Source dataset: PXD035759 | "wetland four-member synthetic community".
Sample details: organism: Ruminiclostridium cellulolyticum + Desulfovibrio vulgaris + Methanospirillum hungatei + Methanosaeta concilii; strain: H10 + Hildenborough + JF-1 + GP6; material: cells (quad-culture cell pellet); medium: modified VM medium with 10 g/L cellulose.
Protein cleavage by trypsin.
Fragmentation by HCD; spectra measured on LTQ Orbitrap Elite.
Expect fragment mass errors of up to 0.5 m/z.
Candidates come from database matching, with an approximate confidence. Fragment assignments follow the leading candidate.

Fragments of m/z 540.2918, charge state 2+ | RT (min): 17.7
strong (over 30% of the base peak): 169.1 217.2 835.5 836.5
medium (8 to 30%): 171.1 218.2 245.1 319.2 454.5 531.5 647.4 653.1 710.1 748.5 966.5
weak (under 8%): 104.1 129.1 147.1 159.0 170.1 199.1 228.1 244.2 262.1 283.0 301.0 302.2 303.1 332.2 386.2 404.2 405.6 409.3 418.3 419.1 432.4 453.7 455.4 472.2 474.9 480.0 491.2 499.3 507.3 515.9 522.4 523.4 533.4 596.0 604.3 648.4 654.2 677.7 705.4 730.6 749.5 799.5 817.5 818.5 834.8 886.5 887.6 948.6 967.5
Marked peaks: y1 +K at 147.1, y2 +A at 218.2, y3 +T at 319.2, y4 +I at 432.4, y5 +T at 533.4, y6 +N at 647.4, y7 +T at 748.5, y8 +S at 835.5, y8 2+ at 418.3, y9 +M at 966.5, b2 +LM at 245.1, b3 +S at 332.2, y8-H2O at 817.5, y9-H2O at 948.6, a2 at 217.2, precursor-H2O 2+ at 531.5, imm. M at 104.1, y7 isotope at 749.5, y8 isotope at 836.5, y9 isotope at 967.5
Best match: LMSTNTITAK (prob. 0.99)
Modified residues: none
Chemical formula: C45H82N12O16S
Calculated monoisotopic mass: 1078.5692 Da
Precursor mass error: -0.2 ppm
Bonds covered: 9 of 9
Protein match: Uncharacterized protein (Ccel_0835, B8I8H9)
Position in protein: 236-245
Measured neutral mass: 1078.569 Da